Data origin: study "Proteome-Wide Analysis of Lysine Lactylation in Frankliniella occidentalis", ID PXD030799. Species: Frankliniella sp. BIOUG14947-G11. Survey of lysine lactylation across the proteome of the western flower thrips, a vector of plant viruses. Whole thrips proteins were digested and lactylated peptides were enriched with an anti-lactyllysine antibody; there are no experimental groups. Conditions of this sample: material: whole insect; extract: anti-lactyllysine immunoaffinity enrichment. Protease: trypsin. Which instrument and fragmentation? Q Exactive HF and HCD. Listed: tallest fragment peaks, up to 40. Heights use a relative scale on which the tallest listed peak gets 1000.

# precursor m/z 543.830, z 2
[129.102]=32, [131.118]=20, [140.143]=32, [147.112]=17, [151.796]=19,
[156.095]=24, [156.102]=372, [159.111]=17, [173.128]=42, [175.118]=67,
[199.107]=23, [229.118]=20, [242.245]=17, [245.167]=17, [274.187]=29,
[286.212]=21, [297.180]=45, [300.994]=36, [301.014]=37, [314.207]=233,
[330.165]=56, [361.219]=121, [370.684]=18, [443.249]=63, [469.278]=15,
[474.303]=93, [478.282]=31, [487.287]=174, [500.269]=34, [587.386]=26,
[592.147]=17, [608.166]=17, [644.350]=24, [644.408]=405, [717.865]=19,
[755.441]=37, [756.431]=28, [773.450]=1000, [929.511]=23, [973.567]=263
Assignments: y1 +R = 175.118, y2 +V = 274.187, y3 +S = 361.219, y4 +I = 474.303, y5 +L = 587.386, y6 +G = 644.408, y7 +E = 773.450, y8 +K[Lactyl] = 973.567, y8²⁺ = 487.287, b2 +IK[Lactyl] = 314.207, b3 +E = 443.249, b4 +G = 500.269, y7-H2O = 755.441, y8-H2O²⁺ = 478.282, b2-NH3 = 297.180, a2 = 286.212, int K[Lactyl]E = 330.165
Sequence: IK[Lactyl]EGLISVR
P(correct): 90%
PTMs: lactylation on K2
Calculated monoisotopic mass: 1085.6445 Da
Share of listed intensity explained: 75%
Bond coverage: 8 of 8
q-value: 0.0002
From protein: Multifunctional fusion protein (LOC113205495, A0A9C6XS91)
Residues: 368-376
Order not fixed by the main ion series: none